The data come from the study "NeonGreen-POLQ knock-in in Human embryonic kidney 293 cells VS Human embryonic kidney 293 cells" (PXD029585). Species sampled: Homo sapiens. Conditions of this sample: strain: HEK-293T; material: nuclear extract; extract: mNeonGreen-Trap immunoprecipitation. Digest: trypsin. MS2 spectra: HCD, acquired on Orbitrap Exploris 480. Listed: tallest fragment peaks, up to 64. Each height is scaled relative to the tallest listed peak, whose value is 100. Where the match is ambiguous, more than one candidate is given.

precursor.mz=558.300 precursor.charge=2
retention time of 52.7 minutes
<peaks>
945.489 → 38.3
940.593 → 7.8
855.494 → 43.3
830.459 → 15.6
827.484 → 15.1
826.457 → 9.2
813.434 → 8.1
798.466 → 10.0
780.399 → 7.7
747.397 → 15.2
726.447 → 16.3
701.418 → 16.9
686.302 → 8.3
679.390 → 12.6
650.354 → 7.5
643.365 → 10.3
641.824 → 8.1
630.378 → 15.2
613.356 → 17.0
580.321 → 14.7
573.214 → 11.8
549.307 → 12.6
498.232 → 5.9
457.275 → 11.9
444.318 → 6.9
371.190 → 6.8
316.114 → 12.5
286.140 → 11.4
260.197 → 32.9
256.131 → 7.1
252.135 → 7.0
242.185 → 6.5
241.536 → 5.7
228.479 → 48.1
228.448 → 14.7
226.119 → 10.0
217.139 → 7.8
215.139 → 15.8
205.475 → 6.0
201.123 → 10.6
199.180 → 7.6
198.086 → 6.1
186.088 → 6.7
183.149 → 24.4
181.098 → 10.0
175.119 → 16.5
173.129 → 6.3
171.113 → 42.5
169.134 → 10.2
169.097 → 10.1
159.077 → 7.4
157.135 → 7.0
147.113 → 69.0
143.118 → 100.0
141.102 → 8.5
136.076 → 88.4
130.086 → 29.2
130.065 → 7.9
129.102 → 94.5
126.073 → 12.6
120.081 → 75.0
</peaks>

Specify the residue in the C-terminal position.
The residue is lysine (K).

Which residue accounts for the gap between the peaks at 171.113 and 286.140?
The gap amounts to 115.027; the matching residue is aspartate (D) at residue mass 115.027.

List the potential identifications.
  AVDEAADALLK, probability 99%

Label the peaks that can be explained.
147.11 → y1
260.20 → y2
444.32 → y4
630.38 → y6
701.42 → y7
830.46 → y8
945.49 → y9
171.11 → b2
286.14 → b3
129.10 → y1-18
130.09 → y1-17
242.19 → y2-18
613.36 → y6-17
813.43 → y8-17
143.12 → a2
316.11 → int(DEA)
371.19 → int(ADAL)

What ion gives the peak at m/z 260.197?
The m/z 260.197 peak is y2, meaning the last 2 residues (LK), charge 1+.

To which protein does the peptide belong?
MICOS complex subunit MIC60 (IMMT, Q16891), residues 287 to 297.